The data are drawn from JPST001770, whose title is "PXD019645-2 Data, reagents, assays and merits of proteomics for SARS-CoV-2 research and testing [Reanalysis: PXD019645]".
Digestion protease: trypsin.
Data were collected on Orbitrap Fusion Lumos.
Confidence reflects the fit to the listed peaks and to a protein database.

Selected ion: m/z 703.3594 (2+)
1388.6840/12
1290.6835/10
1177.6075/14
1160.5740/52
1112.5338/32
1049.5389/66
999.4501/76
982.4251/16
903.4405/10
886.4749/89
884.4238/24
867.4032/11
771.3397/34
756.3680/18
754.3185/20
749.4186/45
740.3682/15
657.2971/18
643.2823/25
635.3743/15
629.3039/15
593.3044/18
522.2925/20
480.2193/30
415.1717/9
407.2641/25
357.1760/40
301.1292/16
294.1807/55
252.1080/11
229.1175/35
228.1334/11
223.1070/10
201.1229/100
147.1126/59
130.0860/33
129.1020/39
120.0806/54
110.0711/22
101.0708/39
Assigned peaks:
m/z 147.1126: y1 +K
m/z 294.1807: y2 +F
m/z 407.2641: y3 +L
m/z 522.2925: y4 +D
m/z 635.3743: y5 +L
m/z 749.4186: y6 +N
m/z 886.4749: y7 +H
m/z 1049.5389: y8 +Y
m/z 1177.6075: y9 +Q
m/z 1290.6835: y10 +L
m/z 229.1175: b2 +DL
m/z 357.1760: b3 +Q
m/z 657.2971: b5 +YH
m/z 771.3397: b6 +N
m/z 884.4238: b7 +L
m/z 999.4501: b8 +D
m/z 1112.5338: b9 +L
m/z 129.1020: y1-18
m/z 130.0860: y1-17
m/z 1160.5740: y9-17
m/z 754.3185: b6-17
m/z 867.4032: b7-17
m/z 982.4251: b8-17
m/z 201.1229: a2
m/z 629.3039: a5
m/z 228.1334: int NL
m/z 252.1080: int HN
m/z 301.1292: int YH
m/z 415.1717: int YHN
m/z 480.2193: int HNLD
m/z 101.0708: Q immonium
m/z 110.0711: H immonium
m/z 120.0806: F immonium
Sequence: DLQYHNLDLFK, probability 0.99
Modifications: none
Mass error: +0.3 ppm
Intensity explained: 91%